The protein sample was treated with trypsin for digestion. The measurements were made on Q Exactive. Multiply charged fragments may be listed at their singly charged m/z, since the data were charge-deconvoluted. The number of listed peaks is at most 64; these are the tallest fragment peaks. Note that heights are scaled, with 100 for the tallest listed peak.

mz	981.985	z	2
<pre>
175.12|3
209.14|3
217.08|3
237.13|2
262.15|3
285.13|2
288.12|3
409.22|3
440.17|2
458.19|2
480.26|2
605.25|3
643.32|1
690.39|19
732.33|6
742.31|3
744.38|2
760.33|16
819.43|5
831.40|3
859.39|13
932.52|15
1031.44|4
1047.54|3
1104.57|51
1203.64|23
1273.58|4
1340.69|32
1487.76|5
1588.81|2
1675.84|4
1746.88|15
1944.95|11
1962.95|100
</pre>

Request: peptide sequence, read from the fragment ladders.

The 2+ precursor ion, m/z 981.985, has neutral mass 1961.955 Da.

With water plus a proton (19.018) as the starting point, the y ladder from the C-terminus reads:
y1 175.12: +156.10 = R
y2 262.15: +87.03 = S
y3 409.22: +147.07 = F
y4 480.26: +71.04 = A
y6 690.39: +210.13 = possibly L/I + P (order not shown)
y7 819.43: +129.04 = E
y8 932.52: +113.09 = L/I
y9 1047.54: +115.02 = D
y10 1104.57: +57.03 = G
y11 1203.64: +99.07 = V
y12 1340.69: +137.05 = H
y13 1487.76: +147.07 = F
y14 1588.81: +101.05 = T
y15 1675.84: +87.03 = S
y16 1746.88: +71.04 = A
Delta mass, final y ion to intact peptide (MH+): 216.08 = possibly D + T, or E + S (order not shown)

b ladder (N-terminus first), start = proton (1.007):
b2 217.08: +216.07 = possibly D + T, or E + S (order not shown)
b3 288.12: +71.04 = A
b ion 760.33: +472.21 = an open gap
b ion 859.39: +99.06 = V
b ion 1031.44: +172.05 = possibly D + G (order not shown)
b ion 1273.58: +242.14 = possibly E + L/I, or K + N (order not shown)

Partial sequence: [216.07 Da]ASTFHVGDLE[210.13 Da]AFSR. Any L could be I.

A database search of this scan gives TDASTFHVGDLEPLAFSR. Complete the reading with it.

- TD: calculated 216.075, observed 216.07
- PL: calculated 210.137, observed 210.13
Whole peptide: calculated 1961.948 Da, measured 1961.955.

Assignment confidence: confident, 99%
Marked peaks:
1962.95 → precursor
1104.57 → y10
1340.69 → y12
1203.64 → y11
690.39 → y6
760.33 → b7
1746.88 → y16
932.52 → y8
859.39 → b8
732.33 → a7
1487.76 → y13
819.43 → y7
1031.44 → b10
1675.84 → y15
1273.58 → b12
175.12 → y1
1047.54 → y9
605.25 → b6-H2O
262.15 → y2
742.31 → b7-H2O
217.08 → b2
288.12 → b3
209.14 → int HV-CO
409.22 → y3
831.40 → a8
744.38 → y13++
285.13 → int FH
237.13 → int HV
480.26 → y4
458.19 → b5-H2O
1588.81 → y14